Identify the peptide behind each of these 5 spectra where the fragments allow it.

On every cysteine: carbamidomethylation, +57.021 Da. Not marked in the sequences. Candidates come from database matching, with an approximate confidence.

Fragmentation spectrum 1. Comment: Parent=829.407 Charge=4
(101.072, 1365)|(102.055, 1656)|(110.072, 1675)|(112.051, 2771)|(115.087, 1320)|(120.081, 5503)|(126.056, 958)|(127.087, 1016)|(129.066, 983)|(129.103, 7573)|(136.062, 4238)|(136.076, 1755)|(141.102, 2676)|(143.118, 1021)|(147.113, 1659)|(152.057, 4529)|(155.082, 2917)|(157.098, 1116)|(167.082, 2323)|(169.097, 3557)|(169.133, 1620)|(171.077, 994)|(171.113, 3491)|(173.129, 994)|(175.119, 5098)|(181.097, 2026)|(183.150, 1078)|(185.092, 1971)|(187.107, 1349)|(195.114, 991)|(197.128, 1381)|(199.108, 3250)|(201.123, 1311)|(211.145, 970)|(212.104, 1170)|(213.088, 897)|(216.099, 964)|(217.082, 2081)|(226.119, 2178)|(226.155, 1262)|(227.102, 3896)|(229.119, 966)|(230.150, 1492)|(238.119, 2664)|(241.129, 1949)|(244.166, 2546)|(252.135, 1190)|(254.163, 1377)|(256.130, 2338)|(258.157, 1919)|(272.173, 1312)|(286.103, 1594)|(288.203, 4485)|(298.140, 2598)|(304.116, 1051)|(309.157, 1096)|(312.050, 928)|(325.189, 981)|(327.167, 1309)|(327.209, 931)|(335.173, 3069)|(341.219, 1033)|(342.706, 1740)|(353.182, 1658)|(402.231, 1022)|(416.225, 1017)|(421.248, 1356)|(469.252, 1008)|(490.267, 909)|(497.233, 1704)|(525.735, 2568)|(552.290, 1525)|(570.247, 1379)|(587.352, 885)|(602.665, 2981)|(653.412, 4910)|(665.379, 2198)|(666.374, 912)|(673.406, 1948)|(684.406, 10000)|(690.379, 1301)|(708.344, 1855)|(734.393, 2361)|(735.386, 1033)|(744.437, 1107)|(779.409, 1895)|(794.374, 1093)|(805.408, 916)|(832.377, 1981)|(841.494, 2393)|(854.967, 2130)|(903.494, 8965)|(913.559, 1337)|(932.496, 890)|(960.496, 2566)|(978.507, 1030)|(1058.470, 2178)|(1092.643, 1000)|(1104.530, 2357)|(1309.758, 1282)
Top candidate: TRPNT[Phospho]LS[Phospho]PEPGPTPPTSNPAEVTKPPTLTR as its M+1 isotope, probability 80%; else TRPNT[Phospho]LSPEPGPT[Phospho]PPTSNPAEVTKPPTLTR as its M+1 isotope, probability 5%; else anything else, probability 15%
Positional isomers that this scan does not fully resolve.
Fragment matches (best match): 102.06 is E immonium | 175.12 is y1 | 238.12 is int GPT-H2O | 241.13 is b2-NH3 | 252.14 is int PGP | 256.13 is int GPT | 258.16 is b2 | 298.14 is int PAE | 342.71 is y6++ | 353.18 is int PGPT | 469.25 is b4 | 497.23 is int PPTSN | 552.29 is b5-H3PO4 | 587.35 is y5 | 602.67 is y17+++ | 665.38 is b6-H3PO4 | 684.41 is y6 | 832.38 is b7-H3PO4 | 854.97 is y16++ | 903.49 is y17++ | 1058.47 is b9-H3PO4 | 1309.76 is y12

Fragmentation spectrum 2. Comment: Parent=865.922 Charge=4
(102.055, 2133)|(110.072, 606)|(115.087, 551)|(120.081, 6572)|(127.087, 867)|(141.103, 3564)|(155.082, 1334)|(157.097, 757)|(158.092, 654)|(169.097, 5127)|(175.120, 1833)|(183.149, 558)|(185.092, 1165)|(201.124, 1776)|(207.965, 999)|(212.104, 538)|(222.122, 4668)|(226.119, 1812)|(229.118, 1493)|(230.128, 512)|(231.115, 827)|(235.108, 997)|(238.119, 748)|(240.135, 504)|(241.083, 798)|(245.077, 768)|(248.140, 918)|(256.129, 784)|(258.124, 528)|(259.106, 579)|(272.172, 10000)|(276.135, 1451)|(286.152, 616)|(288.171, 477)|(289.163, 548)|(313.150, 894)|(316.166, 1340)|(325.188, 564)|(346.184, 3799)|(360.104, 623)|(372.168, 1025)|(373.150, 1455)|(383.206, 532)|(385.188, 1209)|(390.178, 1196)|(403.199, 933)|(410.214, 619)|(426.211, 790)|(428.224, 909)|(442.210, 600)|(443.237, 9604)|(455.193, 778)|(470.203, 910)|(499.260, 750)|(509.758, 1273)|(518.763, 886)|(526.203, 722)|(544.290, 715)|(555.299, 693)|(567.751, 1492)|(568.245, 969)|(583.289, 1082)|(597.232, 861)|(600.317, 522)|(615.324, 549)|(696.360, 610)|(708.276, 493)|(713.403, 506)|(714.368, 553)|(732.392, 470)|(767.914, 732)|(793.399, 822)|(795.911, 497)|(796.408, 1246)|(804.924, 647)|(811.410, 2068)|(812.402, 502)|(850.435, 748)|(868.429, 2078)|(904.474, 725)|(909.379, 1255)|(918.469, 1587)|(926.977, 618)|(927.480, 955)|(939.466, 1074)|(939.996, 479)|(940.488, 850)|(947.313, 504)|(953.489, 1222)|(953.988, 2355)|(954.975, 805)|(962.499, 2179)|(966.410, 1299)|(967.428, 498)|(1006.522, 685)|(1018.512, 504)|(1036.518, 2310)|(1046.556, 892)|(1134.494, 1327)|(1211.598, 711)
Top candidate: QFNPLIHEFRPGATPFAPAFSPAGPSQASS[Phospho]PR as its M+1 isotope, probability 90%; else QFNPLIHEFRPGATPFAPAFSPAGPSQAS[Phospho]SPR as its M+1 isotope, probability 10%
Positional isomers that this scan does not fully resolve.
Modifications: phosphorylation on S30; Calculated mass: 3458.6561 Da; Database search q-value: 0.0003
Fragment matches (best match): 102.06 is E immonium | 110.07 is H immonium | 120.08 is F immonium | 127.09 is int PG-CO | 141.10 is int AP-CO | 155.08 is int PG | 157.10 is int SP-CO | 158.09 is y1-NH3 | 169.10 is int AP | 175.12 is y1 | 185.09 is int SP | 212.10 is int NP | 226.12 is int PGA | 235.11 is int FS | 238.12 is int SPA-H2O | 240.14 is int APA | 248.14 is a2 | 256.13 is int SPA | 258.12 is b2-H2O | 259.11 is b2-NH3 | 272.17 is y2 | 276.14 is b2 | 313.15 is int PSQ | 316.17 is int PFA | 325.19 is int NPL | 372.17 is b3-H2O | 373.15 is b3-NH3 | 390.18 is b3 | 403.20 is int PAFS | 428.22 is b10+++ | 455.19 is y8++ | 470.20 is b4-NH3 | 499.26 is y5-H3PO4 | 518.76 is y11-H3PO4++ | 526.20 is y4 | 567.75 is y11++ | 583.29 is b5-NH3 | 597.23 is y5 | 600.32 is b5 | 696.36 is b6-NH3 | 708.28 is y6-NH3 | 713.40 is b6 | 795.91 is b14-H2O++ | 796.41 is b14-NH3++ | 804.92 is b14++ | 811.41 is y8-H3PO4 | 868.43 is y9-H3PO4 | 909.38 is y8 | 918.47 is b16-NH3++ | 926.98 is b16++ | 927.48 is b16++ M+1 | 939.47 is y10-H3PO4 | 953.49 is b17-H2O++ | 953.99 is b17-NH3++ | 962.50 is b17++ | 966.41 is y9 | 1036.52 is y11-H3PO4 | 1046.56 is b19++ | 1134.49 is y11

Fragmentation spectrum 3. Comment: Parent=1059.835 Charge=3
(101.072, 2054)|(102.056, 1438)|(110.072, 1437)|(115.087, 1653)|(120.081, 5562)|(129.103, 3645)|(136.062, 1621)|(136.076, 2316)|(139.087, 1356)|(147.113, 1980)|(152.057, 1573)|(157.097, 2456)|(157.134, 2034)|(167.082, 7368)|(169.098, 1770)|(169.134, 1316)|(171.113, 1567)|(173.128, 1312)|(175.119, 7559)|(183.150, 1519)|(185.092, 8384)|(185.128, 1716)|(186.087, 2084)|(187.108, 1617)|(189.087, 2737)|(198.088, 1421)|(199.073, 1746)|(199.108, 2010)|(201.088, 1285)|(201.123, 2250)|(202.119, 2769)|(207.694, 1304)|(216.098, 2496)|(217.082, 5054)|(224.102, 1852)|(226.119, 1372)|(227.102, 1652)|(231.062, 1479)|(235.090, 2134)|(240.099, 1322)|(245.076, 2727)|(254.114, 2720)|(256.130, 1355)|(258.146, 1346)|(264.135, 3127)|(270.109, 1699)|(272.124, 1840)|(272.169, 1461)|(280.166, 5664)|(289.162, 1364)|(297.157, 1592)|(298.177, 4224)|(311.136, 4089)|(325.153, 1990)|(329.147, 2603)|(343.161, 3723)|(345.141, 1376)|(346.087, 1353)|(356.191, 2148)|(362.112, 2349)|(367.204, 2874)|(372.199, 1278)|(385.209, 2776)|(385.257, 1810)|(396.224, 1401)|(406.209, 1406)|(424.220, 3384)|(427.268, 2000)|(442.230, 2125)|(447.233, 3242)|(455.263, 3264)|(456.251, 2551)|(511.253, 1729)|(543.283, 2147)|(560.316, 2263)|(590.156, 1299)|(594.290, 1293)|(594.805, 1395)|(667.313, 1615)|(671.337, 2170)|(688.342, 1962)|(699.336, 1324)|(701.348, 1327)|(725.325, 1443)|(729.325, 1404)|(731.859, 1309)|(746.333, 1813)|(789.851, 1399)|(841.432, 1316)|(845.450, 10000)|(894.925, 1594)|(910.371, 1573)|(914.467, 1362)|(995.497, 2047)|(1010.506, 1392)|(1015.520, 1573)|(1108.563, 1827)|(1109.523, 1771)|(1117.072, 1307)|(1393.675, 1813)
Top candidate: GSPSLSTSQPSSAISPLSPSGHTS[Phospho]PSTLSANR as its M+2 isotope, probability 85%; else anything else, probability 15%
Modifications: phosphorylation on S24; Calculated mass: 3174.4830 Da; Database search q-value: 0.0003
Fragment matches: 101.07 is Q immonium | 110.07 is H immonium | 175.12 is y1 | 224.10 is b3-H2O | 254.11 is int SPS-H2O | 272.12 is int SPS | 280.17 is int PSL-H2O | 289.16 is y2 | 298.18 is int PSL | 311.14 is b4-H2O | 329.15 is b4 | 343.16 is int PSSA | 385.21 is int SPSL | 424.22 is b5-H2O | 442.23 is b5 | 447.23 is y4 | 511.25 is b6-H2O | 543.28 is y5-NH3 | 560.32 is y5 | 699.34 is b8-H2O | 746.33 is y14++ | 789.85 is y15++ | 845.45 is y8 | 894.93 is y17++ | 914.47 is y9-H3PO4 | 1015.52 is y10-H3PO4 | 1117.07 is y23-H3PO4++ | 1393.68 is y14-H3PO4

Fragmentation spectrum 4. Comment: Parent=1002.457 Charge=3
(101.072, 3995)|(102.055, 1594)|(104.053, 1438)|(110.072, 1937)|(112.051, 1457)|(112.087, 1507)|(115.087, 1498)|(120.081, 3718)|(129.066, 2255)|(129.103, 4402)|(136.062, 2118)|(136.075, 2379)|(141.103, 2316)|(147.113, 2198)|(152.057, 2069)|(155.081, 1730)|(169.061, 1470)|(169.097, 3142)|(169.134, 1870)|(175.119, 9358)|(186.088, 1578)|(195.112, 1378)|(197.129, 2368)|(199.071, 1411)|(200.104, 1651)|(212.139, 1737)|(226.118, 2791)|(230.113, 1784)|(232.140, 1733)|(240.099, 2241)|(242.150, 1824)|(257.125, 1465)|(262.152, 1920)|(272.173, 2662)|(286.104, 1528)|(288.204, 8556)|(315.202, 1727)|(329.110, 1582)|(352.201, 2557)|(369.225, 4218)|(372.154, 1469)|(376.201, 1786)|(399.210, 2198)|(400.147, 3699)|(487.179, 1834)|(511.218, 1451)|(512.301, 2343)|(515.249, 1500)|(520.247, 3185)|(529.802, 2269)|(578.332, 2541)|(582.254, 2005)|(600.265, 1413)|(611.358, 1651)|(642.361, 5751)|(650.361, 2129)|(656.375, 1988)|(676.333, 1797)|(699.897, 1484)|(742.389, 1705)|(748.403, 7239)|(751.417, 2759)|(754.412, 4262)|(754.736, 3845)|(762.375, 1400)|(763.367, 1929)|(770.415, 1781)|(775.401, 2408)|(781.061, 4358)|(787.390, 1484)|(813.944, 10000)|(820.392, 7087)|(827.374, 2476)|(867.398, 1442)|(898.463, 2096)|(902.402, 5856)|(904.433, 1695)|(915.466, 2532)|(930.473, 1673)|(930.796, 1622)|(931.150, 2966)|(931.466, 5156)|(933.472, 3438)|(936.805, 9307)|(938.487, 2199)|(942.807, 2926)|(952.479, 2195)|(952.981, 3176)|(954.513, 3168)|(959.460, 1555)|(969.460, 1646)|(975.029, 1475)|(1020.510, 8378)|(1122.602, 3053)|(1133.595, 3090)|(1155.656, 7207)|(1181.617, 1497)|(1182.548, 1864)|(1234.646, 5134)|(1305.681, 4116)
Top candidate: DTSFDGPAS[Phospho]PRS[Phospho]PMSRPPPLPPTSPPR as its M+1 isotope, probability 40%; else DT[Phospho]SFDGPASPRS[Phospho]PMSRPPPLPPTSPPR as its M+1 isotope, probability 25%; else DTS[Phospho]FDGPASPRS[Phospho]PMSRPPPLPPTSPPR as its M+1 isotope, probability 20%
Positional isomers that this scan does not fully resolve.
Fragment matches (best match): 104.05 is M immonium | 112.09 is R-NH3 immonium | 120.08 is F immonium | 175.12 is y1 | 199.07 is b2-H2O | 226.12 is int GPA | 272.17 is y2 | 286.10 is b3-H2O | 352.20 is y3-NH3 | 369.23 is y3 | 529.80 is y10++ | 578.33 is y11++ | 656.38 is y12++ | 699.90 is y13++ | 751.42 is y7 | 813.94 is y15++ | 969.46 is parent-H3PO4+++ | 975.03 is y18-H3PO4++ | 1155.66 is y11 | 1182.55 is y21-H2O++

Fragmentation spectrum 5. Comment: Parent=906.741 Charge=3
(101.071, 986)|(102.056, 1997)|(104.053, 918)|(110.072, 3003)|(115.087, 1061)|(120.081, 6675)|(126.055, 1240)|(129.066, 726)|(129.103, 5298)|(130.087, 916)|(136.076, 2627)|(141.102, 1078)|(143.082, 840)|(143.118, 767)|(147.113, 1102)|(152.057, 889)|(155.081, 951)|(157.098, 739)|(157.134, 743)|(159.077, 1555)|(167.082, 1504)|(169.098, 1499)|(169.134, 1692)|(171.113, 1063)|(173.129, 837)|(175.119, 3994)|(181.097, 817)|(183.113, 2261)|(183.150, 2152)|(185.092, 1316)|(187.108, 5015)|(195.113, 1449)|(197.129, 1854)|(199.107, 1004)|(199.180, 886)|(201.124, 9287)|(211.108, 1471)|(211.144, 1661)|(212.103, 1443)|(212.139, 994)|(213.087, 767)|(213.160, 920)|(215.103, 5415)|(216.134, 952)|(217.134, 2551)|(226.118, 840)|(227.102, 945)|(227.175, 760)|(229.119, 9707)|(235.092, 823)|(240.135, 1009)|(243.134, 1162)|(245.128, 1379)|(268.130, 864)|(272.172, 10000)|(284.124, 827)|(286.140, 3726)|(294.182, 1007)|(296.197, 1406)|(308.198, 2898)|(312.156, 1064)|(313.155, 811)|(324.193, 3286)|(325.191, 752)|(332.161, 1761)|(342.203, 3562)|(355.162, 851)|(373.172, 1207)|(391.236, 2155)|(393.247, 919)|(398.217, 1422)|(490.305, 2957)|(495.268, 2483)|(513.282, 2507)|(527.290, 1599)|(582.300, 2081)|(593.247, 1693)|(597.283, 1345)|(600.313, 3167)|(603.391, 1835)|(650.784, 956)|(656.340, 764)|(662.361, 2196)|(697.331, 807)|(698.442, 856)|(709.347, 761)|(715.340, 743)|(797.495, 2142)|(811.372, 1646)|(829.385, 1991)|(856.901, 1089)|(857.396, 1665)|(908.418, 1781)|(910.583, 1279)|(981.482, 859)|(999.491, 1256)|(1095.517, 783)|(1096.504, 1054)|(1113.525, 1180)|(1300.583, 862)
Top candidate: EVLAPFS[Phospho]MSHTN[Deamidated]GRTTPVDSKFSE, probability 35%; else anything else, probability 65%
Fragment matches: 102.06 is a1 | 104.05 is M immonium | 110.07 is H immonium | 120.08 is F immonium | 201.12 is a2 | 211.11 is b2-H2O | 229.12 is b2 | 235.09 is y2 | 312.16 is int PVD | 324.19 is b3-H2O | 342.20 is b3 | 597.28 is y5 | 811.37 is y7 | 856.90 is b16-H3PO4++ | 857.40 is b16-H3PO4++ M+1 | 908.42 is y8

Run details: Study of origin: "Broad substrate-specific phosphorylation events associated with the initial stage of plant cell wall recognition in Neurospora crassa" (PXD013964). Sample species: Neurospora crassa. Digestion was done with trypsin. Instrument | Q Exactive.